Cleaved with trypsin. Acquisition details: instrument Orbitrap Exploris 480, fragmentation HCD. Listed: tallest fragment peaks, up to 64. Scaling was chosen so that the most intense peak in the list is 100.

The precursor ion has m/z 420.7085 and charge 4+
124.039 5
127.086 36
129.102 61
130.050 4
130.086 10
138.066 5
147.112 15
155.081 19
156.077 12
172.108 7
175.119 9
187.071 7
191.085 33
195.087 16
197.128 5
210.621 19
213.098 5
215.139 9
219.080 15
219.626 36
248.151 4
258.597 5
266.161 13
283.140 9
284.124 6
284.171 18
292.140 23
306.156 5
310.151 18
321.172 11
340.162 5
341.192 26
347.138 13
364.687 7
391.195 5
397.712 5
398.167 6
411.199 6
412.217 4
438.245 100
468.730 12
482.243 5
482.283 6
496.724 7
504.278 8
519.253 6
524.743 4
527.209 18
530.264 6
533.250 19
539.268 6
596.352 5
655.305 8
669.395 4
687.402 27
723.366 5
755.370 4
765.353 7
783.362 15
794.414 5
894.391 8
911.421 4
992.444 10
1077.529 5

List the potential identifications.
M(ox)AQGAKPGEGGELPGHK
Match probability: 99%

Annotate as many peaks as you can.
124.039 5 ?
127.086 36 ?
129.102 61 y1-H2O
130.050 4 ?
130.086 10 y1-NH3
138.066 5 ?
147.112 15 y1
155.081 19 b2-CH4SO
156.077 12 ?
172.108 7 ?
175.119 9 ?
187.071 7 ?
191.085 33 a2
195.087 16 ?
197.128 5 ?
210.621 19 ?
213.098 5 ?
215.139 9 ?
219.080 15 b2
219.626 36 y4²⁺
248.151 4 ?
258.597 5 ?
266.161 13 y2-H2O
283.140 9 b3-CH4SO
284.124 6 internal PGE
284.171 18 y2
292.140 23 internal PGH
306.156 5 ?
310.151 18 ?
321.172 11 ?
340.162 5 b4-CH4SO
341.192 26 y3
347.138 13 b3
364.687 7 ?
391.195 5 ?
397.712 5 y8²⁺
398.167 6 internal PGEGG
411.199 6 b5-CH4SO
412.217 4 internal KPGE
438.245 100 y4
468.730 12 ?
482.243 5 ?
482.283 6 ?
496.724 7 ?
504.278 8 ?
519.253 6 ?
524.743 4 ?
527.209 18 internal PGEGGE
530.264 6 y11-H2O²⁺
533.250 19 ?
539.268 6 y11²⁺
596.352 5 ?
655.305 8 ?
669.395 4 ?
687.402 27 ?
723.366 5 ?
755.370 4 ?
765.353 7 ?
783.362 15 ?
794.414 5 y8
894.391 8 ?
911.421 4 ?
992.444 10 ?
1077.529 5 y11

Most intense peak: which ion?
That peak, m/z 438.245, is y4: the last 4 residues (PGHK), charge 1+.